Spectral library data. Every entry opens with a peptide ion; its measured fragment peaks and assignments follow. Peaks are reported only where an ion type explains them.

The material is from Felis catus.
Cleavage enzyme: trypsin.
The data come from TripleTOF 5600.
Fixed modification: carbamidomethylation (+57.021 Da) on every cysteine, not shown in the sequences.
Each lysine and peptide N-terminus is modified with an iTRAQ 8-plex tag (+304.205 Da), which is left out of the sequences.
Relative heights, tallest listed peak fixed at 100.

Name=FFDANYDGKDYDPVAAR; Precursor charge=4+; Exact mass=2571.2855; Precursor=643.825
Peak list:
1. 513.315|100% (y5)
2. 452.278|43% (b1)
3. 136.077|32% (Imm-Y)
4. 714.383|22% (b3)
5. 899.451|13% (b5)
6. 175.119|12% (y1)
7. 424.283|8% (a1)
8. 599.343|7% (b2)
9. 317.196|7% (y3)
10. 197.128|6% (int(PV))
11. 169.134|6% (int(PV-CO))
12. 268.167|6% (int(PVA))
13. 263.102|6% (int(FD))
14. 1395.752|5% (y10)
15. 300.169|5% (y3-NH3)
16. 496.285|5% (y5-NH3)
17. 785.427|5% (b4)
18. 628.338|4% (y6)
19. 158.094|4% (y1-NH3)
20. 791.398|4% (y7)
21. 906.441|3% (y8)
22. 229.130|3% (y2-NH3)
23. 246.158|3% (y2)
24. 416.263|3% (y4)
25. 571.354|3% (a2)
END
Estimated probability: 99%

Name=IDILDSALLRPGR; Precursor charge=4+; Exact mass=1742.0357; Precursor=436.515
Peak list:
1. 533.322|100% (b2)
2. 201.121|50% (int(DI-CO))
3. 869.532|44% (y8)
4. 329.191|41% (y3)
5. 418.293|38% (b1)
6. 984.558|37% (y9)
7. 581.355|29% (y5-NH3)
8. 549.327|23% (y10^2+)
9. 305.211|22% (intact tag)
10. 646.403|20% (b3)
11. 312.168|17% (y3-NH3)
12. 175.117|16% (y1)
13. 229.117|15% (int(DI))
14. 694.436|15% (y6-NH3)
15. 256.094|15% (int(DSA-H2O))
16. 274.104|10% (int(DSA))
17. 1325.765|9% (y12)
18. 468.263|8% (y4-NH3)
19. 112.087|8% (Imm-R-NH3)
20. 387.186|7% (int(LDSA))
21. 967.522|7% (y9-NH3)
22. 966.550|7% (y9-H2O)
23. 1210.730|6% (y11)
24. 311.182|5% (y3-H2O)
25. 765.481|5% (y7-NH3)
26. 851.519|5% (y8-H2O)
27. 272.161|5% (int(SAL))
28. 159.077|5% (int(SA))
END
Estimated probability: 99%

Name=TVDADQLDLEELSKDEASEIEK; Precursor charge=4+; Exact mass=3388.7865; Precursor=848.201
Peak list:
1. 934.476|100% (b6)
2. 580.360|81% (y2)
3. 806.414|78% (b5)
4. 451.315|71% (y1)
5. 505.323|54% (b2)
6. 1162.592|52% (b8)
7. 620.353|47% (b3)
8. 691.385|46% (b4)
9. 693.444|30% (y3)
10. 406.259|27% (b1)
11. 305.210|26% (intact tag)
12. 909.519|24% (y5)
13. 243.133|19% (int(LE))
14. 822.475|19% (y4)
15. 201.124|17% (int(LS))
16. 1275.673|16% (b9)
17. 980.554|14% (y6)
18. 229.120|13% (int(LD))
19. 872.489|12% (y10^2+)
20. 562.349|12% (y2-H2O)
21. 244.091|12% (int(DQ))
22. 215.140|11% (int(LE-CO))
23. 1091.603|11% (y7-H2O)
24. 217.084|10% (int(SE))
25. 1047.569|10% (b7)
26. 1224.645|10% (y8)
27. 1986.089|9% (y12)
28. 635.363|9% (int(SKD))
29. 358.161|9% (int(DLE))
END
Estimated probability: 99%

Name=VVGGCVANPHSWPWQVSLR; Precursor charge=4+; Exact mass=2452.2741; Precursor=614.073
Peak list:
1. 159.092|100% (Imm-W)
2. 404.283|83% (b1)
3. 305.212|58% (intact tag)
4. 110.072|56% (Imm-H)
5. 175.118|43% (y1)
6. 885.498|36% (y7)
7. 503.349|34% (b2)
8. 1158.599|23% (y9)
9. 1158.641|22% (b9)
10. 474.303|21% (y4)
11. 777.417|19% (b5)
12. 412.198|15% (int(PWQ))
13. 376.288|15% (a1)
14. 602.364|14% (y5)
15. 133.044|14% (Imm-C(cam))
16. 617.398|13% (b4)
17. 1071.580|13% (y8)
18. 158.093|13% (y1-NH3)
END
Estimated probability: 99%

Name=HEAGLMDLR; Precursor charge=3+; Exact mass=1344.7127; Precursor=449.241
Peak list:
1. 288.203|100% (y2)
2. 110.072|87% (Imm-H)
3. 305.209|38% (intact tag)
4. 442.269|38% (b1)
5. 175.118|34% (y1)
6. 775.417|22% (y7)
7. 571.312|18% (b2)
8. 704.381|17% (y6)
9. 271.176|13% (y2-NH3)
10. 699.369|11% (b4)
11. 158.093|11% (y1-NH3)
12. 414.273|11% (a1)
13. 102.055|7% (Imm-E)
14. 534.268|7% (y4)
15. 403.234|7% (y3)
16. 242.150|6% (int(AGL))
17. 904.439|5% (y8)
18. 642.347|5% (b3)
19. 543.314|4% (a2)
20. 112.086|4% (Imm-R-NH3)
21. 647.361|3% (y5)
22. 104.053|3% (Imm-M)
23. 171.113|3% (int(GL))
24. 386.207|3% (y3-NH3)
END
Estimated probability: 99%

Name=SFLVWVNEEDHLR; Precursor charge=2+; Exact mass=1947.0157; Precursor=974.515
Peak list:
1. 425.262|100% (y3)
2. 652.398|61% (b3)
3. 751.454|39% (b4)
4. 305.210|30% (intact tag)
5. 159.091|30% (Imm-W)
6. 175.117|27% (y1)
7. 539.306|27% (b2)
8. 937.540|27% (b5)
9. 912.423|23% (y7)
10. 669.333|23% (y5)
11. 1296.639|22% (y10)
12. 1011.503|22% (y8)
13. 1197.554|16% (y9)
14. 110.069|16% (Imm-H)
END
Estimated probability: 99%